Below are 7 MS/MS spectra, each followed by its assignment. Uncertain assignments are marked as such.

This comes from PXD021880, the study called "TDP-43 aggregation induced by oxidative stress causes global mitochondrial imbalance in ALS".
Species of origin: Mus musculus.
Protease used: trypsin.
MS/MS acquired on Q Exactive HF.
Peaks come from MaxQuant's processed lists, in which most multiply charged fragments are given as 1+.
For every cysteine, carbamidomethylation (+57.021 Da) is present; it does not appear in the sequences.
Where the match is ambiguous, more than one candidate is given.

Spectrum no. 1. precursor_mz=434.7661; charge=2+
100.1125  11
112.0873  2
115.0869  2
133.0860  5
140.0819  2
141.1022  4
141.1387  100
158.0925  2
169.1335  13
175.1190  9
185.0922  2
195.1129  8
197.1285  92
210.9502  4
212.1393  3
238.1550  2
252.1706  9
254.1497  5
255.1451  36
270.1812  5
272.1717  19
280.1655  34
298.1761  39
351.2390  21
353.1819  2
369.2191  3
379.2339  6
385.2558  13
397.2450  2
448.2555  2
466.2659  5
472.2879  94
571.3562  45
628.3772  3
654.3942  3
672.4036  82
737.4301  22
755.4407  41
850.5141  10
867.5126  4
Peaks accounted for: 175.1190 (y1) | 272.1717 (y2) | 472.2879 (y4) | 571.3562 (y5) | 755.4407 (y7) | 298.1761 (b3) | 397.2450 (b4) | 158.0925 (y1-NH3) | 255.1451 (y2-NH3) | 737.4301 (y7-H2O) | 369.2191 (y7-H2O^2) | 280.1655 (b3-H2O) | 379.2339 (b4-H2O) | 270.1812 (a3) | 169.1335 (PV-CO internal) | 185.0922 (SP internal) | 197.1285 (PV internal) | 112.0873 (imm R-NH3)
Match: LSPVISPR (60%) or LSPVSIPR (15%)
The peaks leave doubt about the order of one residue pair.

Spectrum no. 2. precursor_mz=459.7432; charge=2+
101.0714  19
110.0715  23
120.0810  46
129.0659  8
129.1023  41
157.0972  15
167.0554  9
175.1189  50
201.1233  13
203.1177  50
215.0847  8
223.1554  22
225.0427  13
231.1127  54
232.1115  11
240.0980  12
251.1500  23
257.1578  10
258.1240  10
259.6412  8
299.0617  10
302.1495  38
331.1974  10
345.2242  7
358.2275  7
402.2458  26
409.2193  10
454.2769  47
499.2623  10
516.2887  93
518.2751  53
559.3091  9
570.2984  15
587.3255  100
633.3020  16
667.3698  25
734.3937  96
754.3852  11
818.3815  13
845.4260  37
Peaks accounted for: no ion series assigned
Match: no reliable match

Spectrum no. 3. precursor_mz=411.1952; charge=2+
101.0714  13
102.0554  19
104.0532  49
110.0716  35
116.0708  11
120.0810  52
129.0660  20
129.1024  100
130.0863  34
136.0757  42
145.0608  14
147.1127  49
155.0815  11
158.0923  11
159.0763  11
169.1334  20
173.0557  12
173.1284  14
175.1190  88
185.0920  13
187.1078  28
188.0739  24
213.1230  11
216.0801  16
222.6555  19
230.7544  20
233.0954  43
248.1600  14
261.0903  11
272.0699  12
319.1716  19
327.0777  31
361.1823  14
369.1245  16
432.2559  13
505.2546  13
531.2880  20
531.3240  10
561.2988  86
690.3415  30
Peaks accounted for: 175.1190 (y1) | 361.1823 (y3) | 561.2988 (y5) | 690.3415 (y6) | 261.0903 (b2) | 158.0923 (y1-NH3) | 233.0954 (a2) | 102.0554 (imm E) | 104.0532 (imm M)
Match: MESLGER (65%)

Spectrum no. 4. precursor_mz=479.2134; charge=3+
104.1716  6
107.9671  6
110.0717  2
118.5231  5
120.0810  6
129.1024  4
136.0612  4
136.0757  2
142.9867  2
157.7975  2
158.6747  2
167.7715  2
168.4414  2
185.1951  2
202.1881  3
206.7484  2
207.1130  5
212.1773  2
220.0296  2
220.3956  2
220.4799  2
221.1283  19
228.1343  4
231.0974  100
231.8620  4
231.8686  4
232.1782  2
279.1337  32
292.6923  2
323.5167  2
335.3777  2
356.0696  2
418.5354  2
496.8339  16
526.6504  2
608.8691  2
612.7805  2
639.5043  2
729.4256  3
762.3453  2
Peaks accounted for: no ion series assigned
Match: no peptide assigned

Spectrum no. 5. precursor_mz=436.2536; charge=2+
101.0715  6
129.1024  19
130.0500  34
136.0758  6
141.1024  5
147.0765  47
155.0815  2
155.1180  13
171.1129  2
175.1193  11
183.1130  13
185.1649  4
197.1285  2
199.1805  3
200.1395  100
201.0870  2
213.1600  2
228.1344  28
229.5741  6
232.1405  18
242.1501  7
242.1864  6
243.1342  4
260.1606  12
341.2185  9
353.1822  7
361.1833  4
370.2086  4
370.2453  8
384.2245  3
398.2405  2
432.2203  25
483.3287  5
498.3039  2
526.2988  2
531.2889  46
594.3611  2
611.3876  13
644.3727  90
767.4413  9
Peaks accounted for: 175.1193 (y1) | 232.1405 (y2) | 361.1833 (y3) | 432.2203 (y4) | 531.2889 (y5) | 644.3727 (y6) | 228.1344 (b2) | 341.2185 (b3) | 200.1395 (a2) | 171.1129 (VA internal) | 185.1649 (LV-CO internal) | 201.0870 (AE internal) | 213.1600 (LV internal)
Match: NILVAEGR (95%)
Calculated monoisotopic mass: 870.4923 Da | Cleavages seen: 6 of 7 | Protein: Proto-oncogene tyrosine-protein kinase receptor Ret (Ret, P35546)

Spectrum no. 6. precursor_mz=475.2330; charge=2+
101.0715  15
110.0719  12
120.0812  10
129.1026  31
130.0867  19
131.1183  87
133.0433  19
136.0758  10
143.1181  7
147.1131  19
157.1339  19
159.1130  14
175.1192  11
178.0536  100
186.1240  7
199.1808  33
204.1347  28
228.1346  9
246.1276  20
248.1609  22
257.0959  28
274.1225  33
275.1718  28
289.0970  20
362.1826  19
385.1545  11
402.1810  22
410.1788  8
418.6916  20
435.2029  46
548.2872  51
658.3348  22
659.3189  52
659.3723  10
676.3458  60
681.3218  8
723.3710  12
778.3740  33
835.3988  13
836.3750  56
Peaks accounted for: 147.1131 (y1) | 204.1347 (y2) | 275.1718 (y3) | 435.2029 (y4) | 548.2872 (y5) | 676.3458 (y6) | 836.3750 (y7) | 418.6916 (y7^2) | 274.1225 (b2) | 402.1810 (b3) | 129.1026 (y1-H2O) | 130.0867 (y1-NH3) | 186.1240 (y2-H2O) | 659.3189 (y6-NH3) | 410.1788 (y7-NH3^2) | 385.1545 (b3-NH3) | 246.1276 (a2) | 289.0970 (CQ internal) | 101.0715 (imm Q) | 133.0433 (imm C(cam))
Match: LCQLCAGK (99%)
Calculated monoisotopic mass: 948.4521 Da | Cleavages seen: 7 of 7

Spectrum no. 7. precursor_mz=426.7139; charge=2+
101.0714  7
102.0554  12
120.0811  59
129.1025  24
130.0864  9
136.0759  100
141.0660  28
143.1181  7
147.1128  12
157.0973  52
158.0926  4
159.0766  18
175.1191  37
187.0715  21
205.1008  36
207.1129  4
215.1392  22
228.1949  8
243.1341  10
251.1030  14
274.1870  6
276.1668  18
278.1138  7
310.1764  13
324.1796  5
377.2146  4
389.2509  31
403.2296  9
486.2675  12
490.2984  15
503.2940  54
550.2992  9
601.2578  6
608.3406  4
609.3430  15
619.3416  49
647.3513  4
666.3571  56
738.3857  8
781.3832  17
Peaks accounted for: 175.1191 (y1) | 276.1668 (y2) | 389.2509 (y3) | 503.2940 (y4) | 666.3571 (y5) | 781.3832 (y6) | 187.0715 (b2) | 158.0926 (y1-NH3) | 486.2675 (y4-NH3) | 159.0766 (a2) | 215.1392 (LT internal) | 278.1138 (YN internal) | 136.0759 (imm Y)
Match: ADYNLTR (98%)
Calculated monoisotopic mass: 851.4137 Da | Cleavages seen: 6 of 6 | Protein: Valine--tRNA ligase (Vars1, Q9Z1Q9)